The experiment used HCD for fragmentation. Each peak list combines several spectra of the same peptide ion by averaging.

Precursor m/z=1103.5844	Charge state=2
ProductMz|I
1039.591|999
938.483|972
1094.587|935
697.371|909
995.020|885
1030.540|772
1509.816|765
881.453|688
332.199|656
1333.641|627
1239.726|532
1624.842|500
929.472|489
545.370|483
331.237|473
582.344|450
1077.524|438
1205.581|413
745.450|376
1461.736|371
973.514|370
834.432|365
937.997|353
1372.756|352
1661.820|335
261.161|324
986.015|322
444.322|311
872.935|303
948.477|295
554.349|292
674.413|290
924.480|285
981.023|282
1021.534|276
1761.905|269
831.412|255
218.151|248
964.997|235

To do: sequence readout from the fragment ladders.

With a charge of 2+, the precursor at m/z 1103.5844 amounts to 2205.154 Da as a neutral molecule.

y series read C-terminus first; origin at water plus a proton (19.018):
y2 218.151: +199.133 = a gap that could be A + K
y3 331.237: +113.086 = L/I
y4 444.322: +113.085 = L/I
y5 545.370: +101.048 = T
y6 674.413: +129.043 = E
y7 745.450: +71.037 = A
y 1372.756: +627.306 = a gap (residues unknown)
y 1509.816: +137.060 = H
y 1624.842: +115.026 = D
y 1761.905: +137.063 = H
Mass difference, last y ion to MH+: 444.26 = a gap (residues unknown)

The b-ion series, read from the N-terminus, with a start of 1.007 (one proton):
b2 261.161: +260.154 = a gap that could be F + L/I
b3 332.199: +71.038 = A
b5 582.344: +250.145 = a gap that could be H + L/I
b6 697.371: +115.027 = D
b7 834.432: +137.061 = H
b8 948.477: +114.045 = N
b9 1077.524: +129.047 = E
b10 1205.581: +128.057 = Q
b11 1333.641: +128.060 = Q
b12 1461.736: +128.095 = K
b14 1661.820: +200.084 = a gap that could be A + E

b 332.199 plus y 1761.905 differs from the neutral mass plus two protons by 113.06 = L/I

These steps get as far as (260.154 Da)ALHDHNEQQKAETLL(199.133 Da), leaving the gaps open. Each L may be isoleucine.

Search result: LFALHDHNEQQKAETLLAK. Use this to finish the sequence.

260.154 Da is LF, whose residues add up to 260.152.
199.133 Da is AK, whose residues add up to 199.132.
The whole peptide comes to 2205.154 Da, against 2205.154 measured.

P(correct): 99%
Fragment annotation: 218.151 y2; 261.161 b2; 331.237 y3; 332.199 b3; 444.322 y4; 545.370 y5; 554.349 a5; 582.344 b5; 674.413 y6; 697.371 b6; 745.450 y7; 831.412 b14^2; 834.432 b7; 872.935 b15-18^2; 881.453 y15^2; 929.472 b16-18^2; 937.997 y16^2; 938.483 b16^2; 948.477 b8; 964.997 y17-17^2; 973.514 y17^2; 986.015 b17-18^2; 995.020 b17^2; 1021.534 b18-18^2; 1030.540 b18^2; 1077.524 b9; 1094.587 parent-18^2; 1205.581 b10; 1333.641 b11; 1372.756 y12; 1461.736 b12; 1509.816 y13; 1624.842 y14; 1661.820 b14; 1761.905 y15